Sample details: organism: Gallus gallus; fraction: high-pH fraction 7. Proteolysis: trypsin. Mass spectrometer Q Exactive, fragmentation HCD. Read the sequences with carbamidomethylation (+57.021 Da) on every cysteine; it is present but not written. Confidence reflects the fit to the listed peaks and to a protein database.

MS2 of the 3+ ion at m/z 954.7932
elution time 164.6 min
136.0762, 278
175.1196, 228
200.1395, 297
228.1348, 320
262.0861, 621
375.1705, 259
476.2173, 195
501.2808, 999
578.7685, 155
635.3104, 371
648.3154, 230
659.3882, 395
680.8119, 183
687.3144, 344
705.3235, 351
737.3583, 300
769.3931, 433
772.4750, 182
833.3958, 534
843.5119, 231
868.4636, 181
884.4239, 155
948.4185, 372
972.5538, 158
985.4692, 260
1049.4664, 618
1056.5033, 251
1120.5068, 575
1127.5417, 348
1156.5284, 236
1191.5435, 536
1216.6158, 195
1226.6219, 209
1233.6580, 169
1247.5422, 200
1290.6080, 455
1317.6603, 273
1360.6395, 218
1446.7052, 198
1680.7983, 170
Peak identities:
175.12	y_1 +R
501.28	y_4 +PQT
648.32	y_5 +M(+15.99)
833.40	y_7 +GQ
948.42	y_8 +D
1049.47	y_9 +T
1120.51	y_10 +A
1191.54	y_11 +A
1290.61	y_12 +V
262.09	b_2 +NM(+15.99)
375.17	b_3 +I
476.22	b_4 +T
705.32	b_7 +GTA
1247.54	b_12
1360.64	b_13 +I
769.39	y_7-CH4SO
884.42	y_8-CH4SO
985.47	y_9-CH4SO
1056.50	y_10-CH4SO
1127.54	y_11-CH4SO
1226.62	y_12-CH4SO
687.31	b_7-H2O
Ranking:
- NM(+15.99)ITGTAPLDGCILVVAATDGQM(+15.99)PQTR | 0.90
Chemical formula: C118H200N34O42S3
Theoretical neutral mass: 2861.3722 Da
Source protein: Elongation factor Tu, mitochondrial (TUFM, P84172)
Precursor neutral mass: 2861.358 Da